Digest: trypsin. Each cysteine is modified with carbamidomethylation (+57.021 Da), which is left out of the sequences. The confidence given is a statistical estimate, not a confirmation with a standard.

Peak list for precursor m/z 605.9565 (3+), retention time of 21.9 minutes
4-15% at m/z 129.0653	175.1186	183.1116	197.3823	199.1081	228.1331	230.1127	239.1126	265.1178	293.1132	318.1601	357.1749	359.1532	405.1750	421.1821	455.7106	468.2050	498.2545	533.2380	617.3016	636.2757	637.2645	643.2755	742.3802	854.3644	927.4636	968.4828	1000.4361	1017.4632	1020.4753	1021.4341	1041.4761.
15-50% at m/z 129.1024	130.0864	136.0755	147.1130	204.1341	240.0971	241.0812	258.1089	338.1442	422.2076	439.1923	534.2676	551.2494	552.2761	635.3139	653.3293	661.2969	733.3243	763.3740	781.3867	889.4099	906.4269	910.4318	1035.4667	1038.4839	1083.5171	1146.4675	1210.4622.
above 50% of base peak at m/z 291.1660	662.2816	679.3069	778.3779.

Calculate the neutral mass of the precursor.
The value is 1814.848 Da, the product of (m/z − 1.00728) and 3.

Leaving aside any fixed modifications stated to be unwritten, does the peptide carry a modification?
No, none to report.

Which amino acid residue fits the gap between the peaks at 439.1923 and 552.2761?
The step is 113.0838; leucine or isoleucine (L/I) has residue mass 113.0841 and matches it.

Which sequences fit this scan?
AEHTLTQEQVQEMSGK
Certainty: 0.99

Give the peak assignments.
  778.3779 y_7
  679.3069 y_6
  662.2816 y_6-NH3
  291.1660 y_3
  129.1024 y_1-H2O
  635.3139 b_6-H2O
  551.2494 y_5
  653.3293 b_6
  552.2761 b_5
  1038.4839 b_9
  889.4099 y_8-NH3
  422.2076 y_4
  781.3867 b_7
  910.4318 b_8
  534.2676 b_5-H2O
  439.1923 b_4
  906.4269 y_8
  661.2969 y_6-H2O
  1035.4667 y_9
  240.0971 QE-H2O internal
  763.3740 b_7-H2O
  258.1089 QE internal
  147.1130 y_1
  204.1341 y_2
  338.1442 b_3
  130.0864 y_1-NH3
  405.1750 y_4-NH3
  228.1331 QV internal
  421.1821 b_4-H2O
  230.1127 TQ internal
  318.1601 b_6-H2O++
  1020.4753 b_9-H2O
  533.2380 y_5-H2O
  455.7106 b_8++
  239.1126 HT internal
  359.1532 TQE internal
  357.1749 EQV internal
  1017.4632 y_9-H2O

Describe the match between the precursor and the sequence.
+0.4 ppm, based on a calculated m/z of 605.9562.